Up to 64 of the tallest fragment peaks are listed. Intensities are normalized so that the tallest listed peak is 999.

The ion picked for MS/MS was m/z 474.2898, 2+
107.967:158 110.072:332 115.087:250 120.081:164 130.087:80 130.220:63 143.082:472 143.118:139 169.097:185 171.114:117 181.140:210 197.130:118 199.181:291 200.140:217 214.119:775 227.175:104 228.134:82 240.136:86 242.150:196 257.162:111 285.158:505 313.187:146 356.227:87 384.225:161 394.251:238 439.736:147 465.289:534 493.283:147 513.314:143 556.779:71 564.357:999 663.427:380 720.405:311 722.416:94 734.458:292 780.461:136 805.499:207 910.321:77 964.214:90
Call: AAAAVVAAAAR(+6)
Confidence: 99%
Mods: a heavy SILAC label on R11 | Formula: C34[13C]6H72N14O12 | Monoisotopic mass: 946.5655 Da | Precursor error: -0.5 ppm | Matched intensity: 64% | Backbone bonds with an ion: 7 of 10 | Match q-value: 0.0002 | Measured neutral mass: 946.565 Da | Stretches of unproven order: none
Fragment ions:
107.967 158 unassigned
110.072 332 unassigned
115.087 250 a2
120.081 164 unassigned
130.087 80 unassigned
130.220 63 unassigned
143.082 472 b2
143.118 139 internal-AV-28
169.097 185 unassigned
171.114 117 internal-AV
181.140 210 y1
197.130 118 unassigned
199.181 291 unassigned
200.140 217 unassigned
214.119 775 b3
227.175 104 unassigned
228.134 82 unassigned
240.136 86 unassigned
242.150 196 internal-AAV
257.162 111 a4
285.158 505 b4
313.187 146 internal-AAAV
356.227 87 unassigned
384.225 161 b5
394.251 238 y4
439.736 147 unassigned
465.289 534 y5
493.283 147 unassigned
513.314 143 unassigned
556.779 71 unassigned
564.357 999 y6
663.427 380 y7
720.405 311 unassigned
722.416 94 unassigned
734.458 292 y8
780.461 136 unassigned
805.499 207 y9
910.321 77 unassigned
964.214 90 unassigned

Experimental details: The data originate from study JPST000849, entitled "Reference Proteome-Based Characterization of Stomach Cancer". The sample was obtained from Homo sapiens. The sample: strain: SNU-1; material: cells; health: stomach cancer; fraction: fraction 7. Enzymatic digestion was performed using trypsin. Fragment spectra were generated by HCD and measured on Q Exactive.